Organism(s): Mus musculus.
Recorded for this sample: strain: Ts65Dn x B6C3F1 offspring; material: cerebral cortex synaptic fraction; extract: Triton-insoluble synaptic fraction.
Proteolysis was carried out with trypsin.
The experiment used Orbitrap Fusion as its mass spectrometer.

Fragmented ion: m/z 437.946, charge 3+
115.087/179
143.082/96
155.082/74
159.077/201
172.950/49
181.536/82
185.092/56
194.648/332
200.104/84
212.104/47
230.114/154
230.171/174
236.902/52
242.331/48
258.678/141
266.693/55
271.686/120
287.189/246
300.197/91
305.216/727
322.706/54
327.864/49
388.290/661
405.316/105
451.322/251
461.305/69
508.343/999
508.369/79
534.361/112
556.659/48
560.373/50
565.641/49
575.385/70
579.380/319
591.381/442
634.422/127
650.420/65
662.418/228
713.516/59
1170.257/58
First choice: K(tmtpro)TGAAAGK(tmtpro), strong, 90%
Mods: a TMTpro tag on K1 and a TMTpro tag on K8
Elemental formula: C45[13C]14H104N12[15N]4O16
Matched intensity: 66%
Bond coverage: 6 of 7
Species: Mus musculus
Fragment ions: y1 +K(tmtpro) 451.32 | y2 +G 508.34 | y3 +A 579.38 | y4 +A 650.42 | b2 +K(tmtpro)T 534.36 | b3 +G 591.38 | b4 +A 662.42 | b2-H2O^2 258.68 | b3-H2O^2 287.19 | b4-H2O^2 322.71 | a1 405.32 | a4 634.42 | int(AA-CO) 115.09 | int(AA) 143.08 | int(TG) 159.08 | int(GAA) 200.10 | int(TGA-H2O) 212.10 | int(TGA) 230.11 | tag ion 305.22